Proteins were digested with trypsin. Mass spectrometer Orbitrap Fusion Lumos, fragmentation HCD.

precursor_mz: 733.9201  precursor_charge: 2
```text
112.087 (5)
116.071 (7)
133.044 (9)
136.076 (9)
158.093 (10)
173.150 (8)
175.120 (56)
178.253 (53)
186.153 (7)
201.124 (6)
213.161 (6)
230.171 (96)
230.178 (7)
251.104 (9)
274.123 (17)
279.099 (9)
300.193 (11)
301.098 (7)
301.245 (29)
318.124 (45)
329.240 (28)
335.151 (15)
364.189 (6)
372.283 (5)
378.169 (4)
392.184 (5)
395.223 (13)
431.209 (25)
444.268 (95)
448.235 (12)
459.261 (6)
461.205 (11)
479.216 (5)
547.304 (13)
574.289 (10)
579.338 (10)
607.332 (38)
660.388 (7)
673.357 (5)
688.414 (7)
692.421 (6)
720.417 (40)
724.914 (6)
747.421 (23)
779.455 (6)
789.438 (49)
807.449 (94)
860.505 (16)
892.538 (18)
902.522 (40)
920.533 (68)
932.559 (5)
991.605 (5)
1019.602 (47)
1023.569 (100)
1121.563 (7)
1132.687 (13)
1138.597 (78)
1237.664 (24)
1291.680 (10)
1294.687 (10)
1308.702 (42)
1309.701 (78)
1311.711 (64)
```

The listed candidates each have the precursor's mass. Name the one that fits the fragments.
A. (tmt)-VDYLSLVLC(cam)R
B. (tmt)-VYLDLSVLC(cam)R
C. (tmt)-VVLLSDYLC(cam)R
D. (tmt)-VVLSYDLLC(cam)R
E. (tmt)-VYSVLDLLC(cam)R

Best fit: A
Matched b and y ion counts: 17 for A, 11 for B, 7 for C, 7 for D and 10 for E.

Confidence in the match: 99%
Peak identities: y8 = 1023.569 | tag ion = 230.171 | b2 = 444.268 | b5 = 807.449 | y9 = 1138.597 | b6 = 920.533 | y1 = 175.120 | b5-H2O = 789.438 | b7 = 1019.602 | y2-NH3 = 318.124 | b6-H2O = 902.522 | b4 = 720.417 | b3 = 607.332 | a1 = 301.245 | b1 = 329.240 | y3-NH3 = 431.209 | y6 = 747.421 | a6 = 892.538 | internal LC(cam) = 274.123 | y7 = 860.505 | y2 = 335.151 | y4 = 547.304 | b8 = 1132.687 | y3 = 448.235 | internal SLV = 300.193 | y1-NH3 = 158.093 | a3 = 579.338 | internal DY-CO = 251.104 | imm(Y) = 136.076 | imm(C(cam)) = 133.044 | internal DY = 279.099 | y5 = 660.388 | y9-NH3 = 1121.563 | a4 = 692.421 | internal YLS = 364.189 | precursor-H2O++ = 724.914 | internal LS = 201.124 | internal LV = 213.161 | a5 = 779.455 | internal DYLS = 479.216 | a7 = 991.605 | imm(R-NH3) = 112.087 | internal DYL = 392.184